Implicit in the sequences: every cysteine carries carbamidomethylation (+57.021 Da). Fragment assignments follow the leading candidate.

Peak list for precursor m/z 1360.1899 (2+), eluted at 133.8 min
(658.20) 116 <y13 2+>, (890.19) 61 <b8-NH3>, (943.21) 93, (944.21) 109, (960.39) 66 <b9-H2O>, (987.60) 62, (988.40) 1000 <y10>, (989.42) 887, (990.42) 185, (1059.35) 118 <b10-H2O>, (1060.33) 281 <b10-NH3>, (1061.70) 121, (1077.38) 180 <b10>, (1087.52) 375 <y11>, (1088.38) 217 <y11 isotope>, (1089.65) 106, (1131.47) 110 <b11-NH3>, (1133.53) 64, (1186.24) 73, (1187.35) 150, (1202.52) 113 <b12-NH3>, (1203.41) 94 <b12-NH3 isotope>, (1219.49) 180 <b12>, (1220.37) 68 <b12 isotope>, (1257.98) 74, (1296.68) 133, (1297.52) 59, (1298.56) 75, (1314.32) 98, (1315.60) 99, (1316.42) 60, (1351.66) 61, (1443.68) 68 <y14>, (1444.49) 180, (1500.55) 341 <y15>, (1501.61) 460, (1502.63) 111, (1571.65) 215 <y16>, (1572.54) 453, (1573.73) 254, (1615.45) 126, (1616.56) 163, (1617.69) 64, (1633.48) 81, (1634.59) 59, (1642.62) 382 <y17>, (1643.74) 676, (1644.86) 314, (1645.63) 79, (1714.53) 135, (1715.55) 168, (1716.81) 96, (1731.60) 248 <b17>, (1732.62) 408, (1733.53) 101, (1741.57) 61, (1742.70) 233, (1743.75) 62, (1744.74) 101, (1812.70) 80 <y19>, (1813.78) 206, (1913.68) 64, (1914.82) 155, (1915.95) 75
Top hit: QYQEGSLTAVAAGEQVVPASELAAAMK - 0.90
PTMs: none | Theoretical neutral mass: 2718.3534 Da | Bond coverage: 8 of 26 | Species: Escherichia coli | Measured neutral mass: 2718.365 Da

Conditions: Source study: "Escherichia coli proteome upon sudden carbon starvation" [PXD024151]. Sample from Escherichia coli. Recorded for this sample: material: cells. Protein cleavage by trypsin. Mass spectrometer: LTQ Orbitrap Elite. Fragmentation method: CID. Fragment masses are of low resolution, good to about 0.5 m/z.